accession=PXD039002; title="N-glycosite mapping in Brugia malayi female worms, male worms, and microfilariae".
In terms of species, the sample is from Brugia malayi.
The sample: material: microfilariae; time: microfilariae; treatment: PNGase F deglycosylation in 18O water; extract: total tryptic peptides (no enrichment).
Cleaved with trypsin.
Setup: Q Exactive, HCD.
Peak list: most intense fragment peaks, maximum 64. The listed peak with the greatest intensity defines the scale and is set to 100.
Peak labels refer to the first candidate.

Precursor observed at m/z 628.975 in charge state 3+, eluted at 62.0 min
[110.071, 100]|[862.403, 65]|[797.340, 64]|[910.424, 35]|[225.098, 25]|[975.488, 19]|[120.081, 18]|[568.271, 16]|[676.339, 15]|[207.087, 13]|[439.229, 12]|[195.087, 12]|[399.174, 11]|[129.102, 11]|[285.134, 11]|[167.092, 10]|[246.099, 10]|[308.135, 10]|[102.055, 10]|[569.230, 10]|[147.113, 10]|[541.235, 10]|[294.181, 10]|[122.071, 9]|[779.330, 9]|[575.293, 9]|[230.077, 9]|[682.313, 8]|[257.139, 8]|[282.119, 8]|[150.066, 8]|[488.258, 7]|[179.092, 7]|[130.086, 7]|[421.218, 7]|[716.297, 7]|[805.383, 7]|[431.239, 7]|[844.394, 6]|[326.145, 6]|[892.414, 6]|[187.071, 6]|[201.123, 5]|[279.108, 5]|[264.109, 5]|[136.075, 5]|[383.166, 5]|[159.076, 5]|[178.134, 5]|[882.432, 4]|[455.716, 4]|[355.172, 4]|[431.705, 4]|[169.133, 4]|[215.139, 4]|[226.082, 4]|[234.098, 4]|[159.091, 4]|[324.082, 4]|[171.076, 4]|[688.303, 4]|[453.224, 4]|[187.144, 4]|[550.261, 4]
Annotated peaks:
y1 +K 147.113
y2 +F 294.181
y3 +H 431.239
y4 +G 488.258
y5 +S 575.293
y6 +T 676.339
y7 +E 805.383
y8 +G 862.403
y8²⁺ 431.705
y9 +I 975.488
b2 +HS 225.098
b3 +T 326.145
b4 +L 439.229
b5 +E 568.271
b6 +N 682.313
b7 +D 797.340
b7²⁺ 399.174
b8 +L 910.424
b8²⁺ 455.716
y1-H2O 129.102
y1-NH3 130.086
y8-H2O 844.394
b2-H2O 207.087
b3-H2O 308.135
b4-H2O 421.218
b5-H2O 550.261
b7-H2O 779.330
b8-H2O 892.414
a8 882.432
internal GE-CO 159.076
internal GH-CO 167.092
internal GE 187.071
internal TL-CO 187.144
internal GH 195.087
internal TL 215.139
internal ND 230.077
internal HF-CO 257.139
internal SGH-H2O 264.109
internal SGH 282.119
internal HF 285.134
internal TSGH 383.166
immonium E 102.055
immonium H 110.071
immonium F 120.081
First choice: HSTLENDLIGETSGHFK
Assignment confidence: confident, 99%
Modified residues: none; Theoretical neutral mass: 1883.9014 Da; Intensity explained: 84%; Cleavages seen: 15 of 16; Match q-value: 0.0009; Protein: Annexin (Bma-nex-2, A0A4E9FUF6); Residues: 368-384; Taxon: Brugia malayi; Peptide ends: one end was not made by the enzyme